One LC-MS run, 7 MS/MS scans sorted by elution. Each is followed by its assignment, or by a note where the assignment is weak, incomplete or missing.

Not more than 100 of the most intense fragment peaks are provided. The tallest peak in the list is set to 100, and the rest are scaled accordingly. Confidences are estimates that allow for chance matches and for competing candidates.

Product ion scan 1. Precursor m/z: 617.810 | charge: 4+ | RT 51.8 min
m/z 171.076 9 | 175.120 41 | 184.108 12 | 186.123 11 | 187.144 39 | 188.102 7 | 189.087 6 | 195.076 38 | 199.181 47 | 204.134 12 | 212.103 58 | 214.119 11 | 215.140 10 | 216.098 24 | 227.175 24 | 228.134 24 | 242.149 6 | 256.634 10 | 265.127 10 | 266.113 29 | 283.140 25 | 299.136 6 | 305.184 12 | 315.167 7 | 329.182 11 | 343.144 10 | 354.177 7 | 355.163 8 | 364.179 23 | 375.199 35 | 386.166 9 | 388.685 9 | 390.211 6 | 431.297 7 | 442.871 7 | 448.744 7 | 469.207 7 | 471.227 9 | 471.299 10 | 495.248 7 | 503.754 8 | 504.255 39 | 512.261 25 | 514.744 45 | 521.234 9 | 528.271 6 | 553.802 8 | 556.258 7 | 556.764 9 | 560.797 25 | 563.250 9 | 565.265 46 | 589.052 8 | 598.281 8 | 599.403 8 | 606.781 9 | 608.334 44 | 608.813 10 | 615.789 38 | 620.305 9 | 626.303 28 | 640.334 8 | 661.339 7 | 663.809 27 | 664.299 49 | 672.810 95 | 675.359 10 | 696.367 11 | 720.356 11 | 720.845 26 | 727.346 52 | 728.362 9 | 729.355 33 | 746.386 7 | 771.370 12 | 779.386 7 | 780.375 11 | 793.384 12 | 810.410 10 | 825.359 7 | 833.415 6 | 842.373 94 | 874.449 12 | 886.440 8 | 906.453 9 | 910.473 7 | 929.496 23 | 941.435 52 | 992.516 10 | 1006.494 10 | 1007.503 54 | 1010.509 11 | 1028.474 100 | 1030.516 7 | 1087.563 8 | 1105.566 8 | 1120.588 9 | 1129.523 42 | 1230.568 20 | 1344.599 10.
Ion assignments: 175.12 -> y1; 375.20 -> y3; 188.10 -> y3^2+; 512.26 -> y4; 256.63 -> y4^2+; 626.30 -> y5; 727.35 -> y6; 364.18 -> y6^2+; 842.37 -> y7; 941.44 -> y8; 471.23 -> y8^2+; 1028.47 -> y9; 514.74 -> y9^2+; 1129.52 -> y10; 565.27 -> y10^2+; 1230.57 -> y11; 615.79 -> y11^2+; 1344.60 -> y12; 672.81 -> y12^2+; 729.36 -> y13^2+; 886.44 -> y16^2+; 589.05 -> y22^4+; 212.10 -> b2; 283.14 -> b3; 354.18 -> b4; 469.21 -> b5; 696.37 -> b7; 810.41 -> b8; 1010.51 -> b10; 825.36 -> y7-17; 556.26 -> y10-18^2+; 606.78 -> y11-18^2+; 663.81 -> y12-18^2+; 664.30 -> y12-17^2+; 720.36 -> y13-18^2+; 720.85 -> y13-17^2+; 771.37 -> y14-17^2+; 195.08 -> b2-17; 265.13 -> b3-18; 266.11 -> b3-17; 793.38 -> b8-17; 992.52 -> b10-18; 553.80 -> b11-17^2+; 661.34 -> b13-17^2+; 184.11 -> a2; 171.08 -> int(TS-18); 186.12 -> int(VN-28); 187.14 -> int(TI-28); 189.09 -> int(TS); 214.12 -> int(VN); 215.14 -> int(TI); 216.10 -> int(NT); 228.13 -> int(IN); 315.17 -> int(ADK); 329.18 -> int(TIN); 355.16 -> int(PAAD); 556.76 -> y10-18^2+ 13C
Best match: NPAADKVNVTINTTSVDTNHAER with an M+1 precursor
Estimated probability: 99%

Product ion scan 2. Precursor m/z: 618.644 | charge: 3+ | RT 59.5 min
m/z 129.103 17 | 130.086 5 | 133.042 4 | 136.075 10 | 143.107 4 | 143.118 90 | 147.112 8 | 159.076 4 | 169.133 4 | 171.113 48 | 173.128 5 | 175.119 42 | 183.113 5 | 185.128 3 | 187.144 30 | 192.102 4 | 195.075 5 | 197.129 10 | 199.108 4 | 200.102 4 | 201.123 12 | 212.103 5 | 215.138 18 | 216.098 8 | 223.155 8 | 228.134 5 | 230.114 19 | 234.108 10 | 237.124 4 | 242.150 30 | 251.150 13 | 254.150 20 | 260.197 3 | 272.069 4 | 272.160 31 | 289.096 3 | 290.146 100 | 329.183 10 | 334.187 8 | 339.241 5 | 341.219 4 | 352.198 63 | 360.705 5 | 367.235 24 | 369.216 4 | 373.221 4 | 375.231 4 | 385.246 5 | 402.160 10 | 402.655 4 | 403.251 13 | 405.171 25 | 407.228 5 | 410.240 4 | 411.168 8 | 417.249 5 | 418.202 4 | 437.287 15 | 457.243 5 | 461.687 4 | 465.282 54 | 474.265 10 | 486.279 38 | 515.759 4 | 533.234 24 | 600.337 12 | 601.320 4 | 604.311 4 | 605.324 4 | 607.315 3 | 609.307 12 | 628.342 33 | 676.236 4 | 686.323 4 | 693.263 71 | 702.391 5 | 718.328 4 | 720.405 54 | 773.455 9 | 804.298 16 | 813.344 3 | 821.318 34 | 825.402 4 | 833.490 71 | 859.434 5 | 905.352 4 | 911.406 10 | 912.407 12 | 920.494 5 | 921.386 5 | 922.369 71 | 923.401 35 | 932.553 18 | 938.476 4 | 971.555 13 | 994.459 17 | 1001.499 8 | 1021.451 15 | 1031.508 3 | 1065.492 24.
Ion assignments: 175.12 -> y1; 290.15 -> y2; 405.17 -> y3; 533.23 -> y4; 693.26 -> y5; 821.32 -> y6; 411.17 -> y6^2+; 922.37 -> y7; 461.69 -> y7^2+; 1021.45 -> y8; 215.14 -> b2; 352.20 -> b3; 465.28 -> b4; 720.41 -> b7; 360.71 -> b7^2+; 833.49 -> b8; 417.25 -> b8^2+; 932.55 -> b9; 676.24 -> y5-17; 804.30 -> y6-17; 402.16 -> y6-18^2+; 402.66 -> y6-17^2+; 905.35 -> y7-17; 686.32 -> y12-18^2+; 197.13 -> b2-18; 334.19 -> b3-18; 702.39 -> b7-18; 187.14 -> a2; 437.29 -> a4; 143.12 -> int(GI-28); 159.08 -> int(TG); 171.11 -> int(GI); 173.13 -> int(VT-28); 183.11 -> int(VT-18); 199.11 -> int(PT); 201.12 -> int(VT); 212.10 -> int(TQ-18); 223.16 -> int(HI-28); 230.11 -> int(TQ); 251.15 -> int(HI); 254.15 -> int(TGI-18); 272.16 -> int(TGI); 289.10 -> int(QC[Carbamidomethyl]); 329.18 -> int(VTQ); 369.22 -> int(IPTG); 133.04 -> immonium C(cam)
Best match: ITHIPTGIVTQC[Carbamidomethyl]QN[Deamidated]DR
Estimated probability: 99%

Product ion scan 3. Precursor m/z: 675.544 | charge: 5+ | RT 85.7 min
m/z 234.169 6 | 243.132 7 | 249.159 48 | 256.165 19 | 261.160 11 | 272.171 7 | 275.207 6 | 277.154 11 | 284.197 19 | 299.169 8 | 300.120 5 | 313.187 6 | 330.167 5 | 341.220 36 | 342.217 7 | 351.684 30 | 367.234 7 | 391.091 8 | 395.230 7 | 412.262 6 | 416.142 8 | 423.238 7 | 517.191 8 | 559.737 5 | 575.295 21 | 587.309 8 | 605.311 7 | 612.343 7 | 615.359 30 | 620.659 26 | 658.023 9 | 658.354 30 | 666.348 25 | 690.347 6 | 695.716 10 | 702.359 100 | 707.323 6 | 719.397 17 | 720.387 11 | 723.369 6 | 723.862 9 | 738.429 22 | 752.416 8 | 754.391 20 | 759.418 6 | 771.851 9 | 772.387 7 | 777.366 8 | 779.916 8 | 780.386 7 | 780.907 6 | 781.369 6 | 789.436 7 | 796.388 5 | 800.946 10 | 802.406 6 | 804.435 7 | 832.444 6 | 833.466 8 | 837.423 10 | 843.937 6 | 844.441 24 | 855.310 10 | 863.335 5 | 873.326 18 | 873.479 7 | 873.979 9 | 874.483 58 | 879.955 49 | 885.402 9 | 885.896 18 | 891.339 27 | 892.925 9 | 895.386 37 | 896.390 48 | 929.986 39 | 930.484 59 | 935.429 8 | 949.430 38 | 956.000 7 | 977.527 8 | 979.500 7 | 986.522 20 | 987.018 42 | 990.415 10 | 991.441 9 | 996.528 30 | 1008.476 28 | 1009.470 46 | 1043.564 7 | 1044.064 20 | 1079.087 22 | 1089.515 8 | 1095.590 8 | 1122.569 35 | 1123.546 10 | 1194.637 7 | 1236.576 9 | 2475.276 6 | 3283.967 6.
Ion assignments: 275.21 -> y2; 412.26 -> y3; 612.34 -> y5; 759.42 -> y6; 1194.64 -> y10; 666.35 -> y11^2+; 723.86 -> y12^2+; 844.44 -> y14^2+; 879.96 -> y15^2+; 930.48 -> y16^2+; 620.66 -> y16^3+; 987.02 -> y17^2+; 658.35 -> y17^3+; 1043.56 -> y18^2+; 1079.09 -> y19^2+; 416.14 -> b4; 517.19 -> b5; 891.34 -> b9; 990.42 -> b10; 873.33 -> b9-18; 863.34 -> a9; 284.20 -> int(VAL); 299.17 -> int(QVA); 313.19 -> int(AQI); 330.17 -> int(TEV)
Best match: DANDTGSTEVQVALLTAQIN[Deamidated]HLQGHFAEHKK
Estimated probability: 55%
Other contenders: DANDTGSTEVQVALLTAQ[Deamidated]INHLQGHFAEHKK (confidence 45%)

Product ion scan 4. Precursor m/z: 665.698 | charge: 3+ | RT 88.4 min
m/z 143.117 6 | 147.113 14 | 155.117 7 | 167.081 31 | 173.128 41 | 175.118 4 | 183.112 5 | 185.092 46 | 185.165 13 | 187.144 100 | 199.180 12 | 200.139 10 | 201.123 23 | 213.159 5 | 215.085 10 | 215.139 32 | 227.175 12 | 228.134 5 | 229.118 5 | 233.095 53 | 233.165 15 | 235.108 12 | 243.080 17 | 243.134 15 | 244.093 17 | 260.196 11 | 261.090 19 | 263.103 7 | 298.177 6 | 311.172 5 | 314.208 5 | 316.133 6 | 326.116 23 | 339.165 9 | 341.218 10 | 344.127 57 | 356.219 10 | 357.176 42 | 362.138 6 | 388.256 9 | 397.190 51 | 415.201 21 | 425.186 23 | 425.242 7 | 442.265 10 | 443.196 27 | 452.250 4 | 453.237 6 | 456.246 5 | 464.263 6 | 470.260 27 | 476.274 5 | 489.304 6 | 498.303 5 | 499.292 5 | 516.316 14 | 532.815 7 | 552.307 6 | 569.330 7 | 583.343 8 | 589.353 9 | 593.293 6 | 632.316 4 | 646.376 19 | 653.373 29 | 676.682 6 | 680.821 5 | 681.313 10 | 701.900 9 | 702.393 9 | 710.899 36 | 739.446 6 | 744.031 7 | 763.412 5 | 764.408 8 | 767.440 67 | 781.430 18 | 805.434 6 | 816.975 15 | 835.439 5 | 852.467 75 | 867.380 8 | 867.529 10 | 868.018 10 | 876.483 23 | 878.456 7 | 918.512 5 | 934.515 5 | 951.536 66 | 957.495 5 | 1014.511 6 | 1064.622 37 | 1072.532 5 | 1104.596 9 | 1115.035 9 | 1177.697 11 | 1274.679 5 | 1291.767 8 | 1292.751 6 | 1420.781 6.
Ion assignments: 147.11 -> y1; 260.20 -> y2; 388.26 -> y3; 516.32 -> y4; 653.37 -> y5; 781.43 -> y6; 852.47 -> y7; 951.54 -> y8; 476.27 -> y8^2+; 1064.62 -> y9; 532.82 -> y9^2+; 1177.70 -> y10; 589.35 -> y10^2+; 646.38 -> y11^2+; 1420.78 -> y12; 710.90 -> y12^2+; 767.44 -> y13^2+; 816.98 -> y14^2+; 261.09 -> b2; 362.14 -> b3; 498.30 -> y4-18; 499.29 -> y4-17; 764.41 -> y6-17; 835.44 -> y7-17; 934.52 -> y8-17; 701.90 -> y12-18^2+; 702.39 -> y12-17^2+; 243.08 -> b2-18; 344.13 -> b3-18; 443.20 -> b4-18; 233.10 -> a2; 173.13 -> int(TV-28); 183.11 -> int(TV-18); 185.17 -> int(VI-28); 199.18 -> int(LL-28); 200.14 -> int(NL-28); 201.12 -> int(TV); 213.16 -> int(VI); 215.14 -> int(IE-28); 227.18 -> int(LL); 228.13 -> int(NL); 243.13 -> int(IE); 244.09 -> int(EN); 314.21 -> int(TVI); 339.17 -> int(IEN-18); 341.22 -> int(NLL); 357.18 -> int(IEN); 456.25 -> int(VIEN); 470.26 -> int(IENL)
Best match: EMTVIENLLVAQHQQLK with an M+1 precursor
Estimated probability: 99%

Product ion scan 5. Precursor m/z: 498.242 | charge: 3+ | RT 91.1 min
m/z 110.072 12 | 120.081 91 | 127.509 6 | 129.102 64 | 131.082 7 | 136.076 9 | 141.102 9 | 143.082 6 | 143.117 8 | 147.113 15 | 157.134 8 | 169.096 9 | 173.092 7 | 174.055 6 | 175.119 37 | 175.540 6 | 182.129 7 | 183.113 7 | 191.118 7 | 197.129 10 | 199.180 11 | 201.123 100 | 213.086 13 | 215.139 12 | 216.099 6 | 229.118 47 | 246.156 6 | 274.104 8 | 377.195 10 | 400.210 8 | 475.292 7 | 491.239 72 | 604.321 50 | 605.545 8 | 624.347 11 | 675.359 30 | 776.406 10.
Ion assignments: 175.12 -> y1; 377.20 -> y3; 491.24 -> y4; 604.32 -> y5; 675.36 -> y6; 776.41 -> y7; 274.10 -> b3
Best match: N[Deamidated]GTDGSLATAINAMR
Estimated probability: 90%

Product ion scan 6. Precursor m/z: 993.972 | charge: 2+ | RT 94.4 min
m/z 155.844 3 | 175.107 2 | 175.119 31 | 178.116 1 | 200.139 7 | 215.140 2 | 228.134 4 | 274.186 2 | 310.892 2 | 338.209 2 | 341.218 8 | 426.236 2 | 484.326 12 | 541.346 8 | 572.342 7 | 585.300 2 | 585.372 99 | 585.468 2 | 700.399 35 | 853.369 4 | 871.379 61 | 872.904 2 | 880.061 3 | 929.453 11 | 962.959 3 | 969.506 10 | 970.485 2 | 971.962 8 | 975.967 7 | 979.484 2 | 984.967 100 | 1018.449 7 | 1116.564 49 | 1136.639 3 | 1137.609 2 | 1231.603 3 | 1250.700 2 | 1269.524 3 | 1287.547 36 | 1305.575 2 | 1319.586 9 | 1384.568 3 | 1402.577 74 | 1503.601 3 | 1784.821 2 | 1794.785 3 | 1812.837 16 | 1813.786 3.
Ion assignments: -
Best match: unidentified

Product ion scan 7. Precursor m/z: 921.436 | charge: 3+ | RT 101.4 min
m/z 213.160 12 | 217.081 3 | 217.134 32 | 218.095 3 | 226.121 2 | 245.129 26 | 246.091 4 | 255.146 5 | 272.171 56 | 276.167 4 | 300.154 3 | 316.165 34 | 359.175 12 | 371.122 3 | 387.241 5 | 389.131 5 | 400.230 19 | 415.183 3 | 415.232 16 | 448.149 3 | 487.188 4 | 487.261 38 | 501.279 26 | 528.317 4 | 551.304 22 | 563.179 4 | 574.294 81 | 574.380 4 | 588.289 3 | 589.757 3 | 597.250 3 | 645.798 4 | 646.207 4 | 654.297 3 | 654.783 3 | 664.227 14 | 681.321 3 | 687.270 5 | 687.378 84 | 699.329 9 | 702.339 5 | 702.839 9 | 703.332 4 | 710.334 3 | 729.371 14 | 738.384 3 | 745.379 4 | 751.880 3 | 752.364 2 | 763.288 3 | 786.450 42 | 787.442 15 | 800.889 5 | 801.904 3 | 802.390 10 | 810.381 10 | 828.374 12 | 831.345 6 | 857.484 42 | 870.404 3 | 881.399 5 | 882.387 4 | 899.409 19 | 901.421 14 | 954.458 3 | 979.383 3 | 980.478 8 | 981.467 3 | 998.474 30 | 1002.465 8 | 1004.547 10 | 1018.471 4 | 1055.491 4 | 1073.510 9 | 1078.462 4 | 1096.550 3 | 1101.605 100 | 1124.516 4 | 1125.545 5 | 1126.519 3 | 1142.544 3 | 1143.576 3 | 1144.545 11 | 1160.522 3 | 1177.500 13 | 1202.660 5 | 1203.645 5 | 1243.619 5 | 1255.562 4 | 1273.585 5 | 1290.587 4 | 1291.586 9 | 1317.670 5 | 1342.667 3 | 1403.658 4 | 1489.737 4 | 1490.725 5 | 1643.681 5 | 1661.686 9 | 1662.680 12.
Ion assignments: 272.17 -> y2; 400.23 -> y3; 487.26 -> y4; 574.29 -> y5; 687.38 -> y6; 786.45 -> y7; 857.48 -> y8; 1004.55 -> y9; 1101.61 -> y10; 551.30 -> y10^2+; 1202.66 -> y11; 1317.67 -> y12; 1489.74 -> y14; 745.38 -> y14^2+; 213.16 -> b2; 699.33 -> b7; 828.37 -> b8; 899.41 -> b9; 998.47 -> b10; 1055.49 -> b11; 1142.54 -> b12; 1273.59 -> b13; 1661.69 -> b17; 255.15 -> y2-17; 802.39 -> y15-17^2+; 681.32 -> b7-18; 881.40 -> b9-18; 882.39 -> b9-17; 980.48 -> b10-18; 981.47 -> b10-17; 1124.52 -> b12-18; 1255.56 -> b13-18; 1643.68 -> b17-18; 217.08 -> int(DT); 217.13 -> int(PF-28); 226.12 -> int(QP); 245.13 -> int(PF); 300.15 -> int(LGE); 316.17 -> int(PFA); 389.13 -> int(GDDT); 415.18 -> int(LGEN[Deamidated]); 415.23 -> int(PFAV); 528.32 -> int(PFAVL); 1662.68 -> b17 13C
Best match: VLGEN[Deamidated]GQEAVGSMGDDTPFAVLSSQPR
Estimated probability: 95%

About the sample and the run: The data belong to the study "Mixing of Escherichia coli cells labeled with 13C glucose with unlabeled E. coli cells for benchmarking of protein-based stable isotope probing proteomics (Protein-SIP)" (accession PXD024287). Organism: Escherichia coli. Benchmark for protein-based stable isotope probing (Protein-SIP) algorithms. Escherichia coli was grown to near-complete labeling on M9 glucose in which 1% or 10% of the glucose was single-carbon (13C2) or fully labeled (13C1-6) 13C glucose, in triplicate cultures. Labeled cells were then mixed with unlabeled cells at fixed ratios (50% to 99% unlabeled) to test quantification of partial labeling. The sample: strain: K-12; material: cell pellet; medium: M9 minimal medium with glucose. Peptides were generated by digestion with trypsin. Instrument and fragmentation method: Q Exactive Plus, HCD.